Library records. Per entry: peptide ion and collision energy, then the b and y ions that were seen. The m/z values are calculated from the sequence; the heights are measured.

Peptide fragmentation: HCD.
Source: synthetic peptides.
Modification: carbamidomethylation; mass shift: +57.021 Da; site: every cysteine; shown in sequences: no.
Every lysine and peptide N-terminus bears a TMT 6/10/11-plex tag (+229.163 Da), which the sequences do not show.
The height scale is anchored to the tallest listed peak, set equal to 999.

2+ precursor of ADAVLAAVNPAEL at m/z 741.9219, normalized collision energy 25
Mz 261.145 Int 50 (y2),
Mz 332.182 Int 20 (y3),
Mz 416.234 Int 20 (b2),
Mz 429.234 Int 849 (y4),
Mz 487.271 Int 20 (b3),
Mz 543.277 Int 210 (y5),
Mz 586.340 Int 100 (b4),
Mz 642.346 Int 20 (y6),
Mz 699.424 Int 180 (b5),
Mz 713.383 Int 20 (y7),
Mz 770.461 Int 310 (b6),
Mz 784.420 Int 10 (y8),
Mz 841.498 Int 470 (b7),
Mz 940.567 Int 699 (b8),
Mz 1054.609 Int 999 (b9),
Mz 1222.699 Int 30 (b11)

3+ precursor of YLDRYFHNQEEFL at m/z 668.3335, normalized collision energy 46
Mz 132.102 Int 430 (y1),
Mz 279.170 Int 360 (y2),
Mz 389.226 Int 729 (b4^2),
Mz 393.234 Int 609 (b1),
Mz 470.758 Int 350 (b5^2),
Mz 506.318 Int 270 (b2),
Mz 544.292 Int 909 (b6^2),
Mz 612.822 Int 759 (b7^2),
Mz 621.345 Int 999 (b3),
Mz 669.843 Int 509 (b8^2),
Mz 733.873 Int 160 (b9^2),
Mz 777.446 Int 70 (b4),
Mz 940.509 Int 50 (b5),
Mz 1087.577 Int 80 (b6)

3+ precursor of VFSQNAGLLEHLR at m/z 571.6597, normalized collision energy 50
Mz 175.119 Int 450 (y1),
Mz 213.135 Int 50 (y3^2),
Mz 288.203 Int 150 (y2),
Mz 329.239 Int 999 (b1),
Mz 425.262 Int 250 (y3),
Mz 476.307 Int 719 (b2),
Mz 554.305 Int 160 (y4),
Mz 563.339 Int 380 (b3),
Mz 667.389 Int 160 (y5),
Mz 691.398 Int 220 (b4),
Mz 780.473 Int 30 (y6),
Mz 805.441 Int 100 (b5),
Mz 837.494 Int 80 (y7),
Mz 876.478 Int 20 (b6),
Mz 908.531 Int 20 (y8),
Mz 933.499 Int 30 (b7)

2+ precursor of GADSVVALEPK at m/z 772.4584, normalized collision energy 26
Mz 287.192 Int 20 (b1),
Mz 358.229 Int 40 (b2),
Mz 376.276 Int 30 (y1),
Mz 473.256 Int 430 (b3),
Mz 473.328 Int 999 (y2),
Mz 560.288 Int 70 (b4),
Mz 602.371 Int 170 (y3),
Mz 659.356 Int 200 (b5),
Mz 715.455 Int 120 (y4),
Mz 758.425 Int 230 (b6),
Mz 786.492 Int 190 (y5),
Mz 829.462 Int 200 (b7),
Mz 885.561 Int 150 (y6),
Mz 942.546 Int 180 (b8),
Mz 984.629 Int 30 (y7),
Mz 1071.588 Int 619 (b9),
Mz 1186.688 Int 30 (y9)